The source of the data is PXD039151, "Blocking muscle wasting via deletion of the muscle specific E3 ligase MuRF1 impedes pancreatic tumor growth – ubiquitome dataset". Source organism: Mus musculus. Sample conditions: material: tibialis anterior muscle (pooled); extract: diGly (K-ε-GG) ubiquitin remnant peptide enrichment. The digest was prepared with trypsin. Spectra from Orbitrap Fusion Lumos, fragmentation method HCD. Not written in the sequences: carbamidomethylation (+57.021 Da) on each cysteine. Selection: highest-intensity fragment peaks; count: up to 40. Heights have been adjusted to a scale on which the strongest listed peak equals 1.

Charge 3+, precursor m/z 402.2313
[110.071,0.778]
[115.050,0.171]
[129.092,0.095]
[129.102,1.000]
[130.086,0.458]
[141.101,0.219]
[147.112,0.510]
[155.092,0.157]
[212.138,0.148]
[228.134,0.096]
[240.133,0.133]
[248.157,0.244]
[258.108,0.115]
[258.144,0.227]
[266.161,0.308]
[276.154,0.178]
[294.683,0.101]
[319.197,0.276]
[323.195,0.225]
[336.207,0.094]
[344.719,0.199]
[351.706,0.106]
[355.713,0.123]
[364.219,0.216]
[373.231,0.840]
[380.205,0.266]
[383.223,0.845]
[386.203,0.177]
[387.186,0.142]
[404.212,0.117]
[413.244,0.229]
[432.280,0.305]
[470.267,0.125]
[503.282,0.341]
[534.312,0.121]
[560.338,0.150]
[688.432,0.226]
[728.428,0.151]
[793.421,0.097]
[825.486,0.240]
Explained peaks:
mz,ion
147.112,y(1)
276.154,y(2)
404.212,y(3)
503.282,y(4)
728.428,y(6)
825.486,y(7)
413.244,y(7) 2+
534.312,y(8) 2+
380.205,b(2)
351.706,b(5) 2+
129.102,y(1)-H2O
130.086,y(1)-NH3
258.144,y(2)-H2O
386.203,y(3)-H2O
387.186,y(3)-NH3
355.713,y(6)-H2O 2+
110.071,imm(H)
Assignment: HK(gg)PPKVQEK - 0.98
Mods: a diglycine remnant of ubiquitin on K2
Matched intensity: 49%
Bonds covered: 7 of 8
Precursor neutral mass: 1203.672 Da